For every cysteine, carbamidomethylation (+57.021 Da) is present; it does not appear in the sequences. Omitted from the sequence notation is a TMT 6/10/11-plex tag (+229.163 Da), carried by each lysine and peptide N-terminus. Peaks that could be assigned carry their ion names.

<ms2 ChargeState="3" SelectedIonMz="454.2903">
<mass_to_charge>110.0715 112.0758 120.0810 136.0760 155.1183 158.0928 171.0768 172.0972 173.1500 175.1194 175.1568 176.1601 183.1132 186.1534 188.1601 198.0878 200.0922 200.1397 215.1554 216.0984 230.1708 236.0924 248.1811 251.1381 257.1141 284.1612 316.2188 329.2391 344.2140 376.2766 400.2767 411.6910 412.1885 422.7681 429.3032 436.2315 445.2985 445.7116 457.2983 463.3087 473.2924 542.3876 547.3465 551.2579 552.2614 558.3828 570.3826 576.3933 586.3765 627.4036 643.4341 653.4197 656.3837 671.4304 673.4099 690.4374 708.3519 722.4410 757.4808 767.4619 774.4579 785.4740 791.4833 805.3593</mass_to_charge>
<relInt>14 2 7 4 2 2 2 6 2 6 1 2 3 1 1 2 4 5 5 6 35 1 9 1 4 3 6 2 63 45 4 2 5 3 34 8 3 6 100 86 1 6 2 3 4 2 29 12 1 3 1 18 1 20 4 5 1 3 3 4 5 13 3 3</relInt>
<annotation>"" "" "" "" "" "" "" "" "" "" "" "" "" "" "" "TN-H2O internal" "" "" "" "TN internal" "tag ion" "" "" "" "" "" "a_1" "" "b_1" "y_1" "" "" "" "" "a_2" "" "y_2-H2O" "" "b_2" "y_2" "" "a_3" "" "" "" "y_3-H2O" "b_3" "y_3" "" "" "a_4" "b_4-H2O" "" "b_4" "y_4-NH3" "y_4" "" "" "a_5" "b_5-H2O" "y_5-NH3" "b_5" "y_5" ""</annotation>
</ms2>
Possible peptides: {"NIITNLSK": "high"}
Share of listed intensity explained: 78% | Cleavages seen: 7 of 7 | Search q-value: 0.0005 | Taxon: Homo sapiens | Measured neutral mass: 1359.849 Da | Residues whose order the peaks leave open: none

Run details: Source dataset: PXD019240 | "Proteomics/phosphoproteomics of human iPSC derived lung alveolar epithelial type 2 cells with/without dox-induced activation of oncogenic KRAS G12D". The sample material stems from Homo sapiens. Sample conditions: strain: iPSC line with NKX2-1 GFP and SFTPC tdTomato reporters; material: iPSC-derived alveolar epithelial type 2 cells; genotype: doxycycline-inducible KRAS G12D in AAVS1; extract: whole proteome; tmt mix: doxycycline vs vehicle. The protease used was trypsin. The instrument in this experiment was Q Exactive HF-X. Note that fragments of known charge are reported as if singly charged.